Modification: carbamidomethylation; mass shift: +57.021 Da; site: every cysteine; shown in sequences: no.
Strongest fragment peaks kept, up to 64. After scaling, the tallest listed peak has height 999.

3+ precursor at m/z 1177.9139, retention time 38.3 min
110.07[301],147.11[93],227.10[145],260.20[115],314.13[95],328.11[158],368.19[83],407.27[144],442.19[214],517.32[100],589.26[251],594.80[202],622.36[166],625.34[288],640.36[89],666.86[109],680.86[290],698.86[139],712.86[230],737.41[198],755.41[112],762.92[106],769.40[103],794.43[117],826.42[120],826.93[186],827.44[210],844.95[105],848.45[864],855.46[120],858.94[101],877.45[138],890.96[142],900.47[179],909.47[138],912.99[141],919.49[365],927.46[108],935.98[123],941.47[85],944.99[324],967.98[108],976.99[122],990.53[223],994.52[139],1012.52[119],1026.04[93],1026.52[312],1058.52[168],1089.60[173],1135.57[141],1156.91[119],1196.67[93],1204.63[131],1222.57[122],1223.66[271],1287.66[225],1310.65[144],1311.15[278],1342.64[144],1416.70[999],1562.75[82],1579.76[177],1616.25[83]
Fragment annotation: y13 at 1416.70, y7 at 848.45, y8 at 919.49, H immonium at 110.07, b5 at 625.34, b11-CH4SO at 1223.66, PESQF internal at 589.26, b12^2 at 712.86, b11 at 1287.66, y9 at 990.53, PESQ internal at 442.19, b10^2 at 594.80, b14^2 isotope at 826.93, y14 at 1579.76, y10 at 1089.60, b18^2 at 1058.52, y5 at 622.36, PDD internal at 328.11, PE internal at 227.10, y3 at 407.27, b24^2 at 1342.64, b15^2 at 890.96, y11 at 1204.63, b17^2 at 976.99, b14^2 at 826.42, y2 at 260.20, b17-H2O^2 at 967.98, b13^2 at 769.40, y4-H2O at 517.32, PES internal at 314.13, y1 at 147.11, b16^2 at 941.47, y14-NH3 at 1562.75
Candidate: KRQPDM[Oxidation]VM[Oxidation]VAVHLNETAYPDDVAAPESQFIK (confidence 99%)
Mods: oxidation on M6 and oxidation on M8
Molecular formula: C154H243N41O50S2
Calculated monoisotopic mass: 3530.7174 Da
Precursor mass error: +0.7 ppm
Explained intensity: 61%
Bond coverage: 19 of 30
Measured neutral mass: 3530.720 Da
Residues whose order the peaks leave open: K1-D5, M6-A10, P19-D20, P25-E26, S27-Q28

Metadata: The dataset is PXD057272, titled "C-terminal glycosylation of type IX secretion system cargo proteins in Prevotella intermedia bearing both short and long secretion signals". The analysed material came from Prevotella intermedia ATCC 25611 = DSM 20706. Sample details: strain: ATCC 25611; medium: brain-heart infusion and tryptic soy broth with hemin, vitamin K and cysteine; time: 24 h growth. Digestion enzyme: trypsin. Acquired on Orbitrap Fusion Lumos.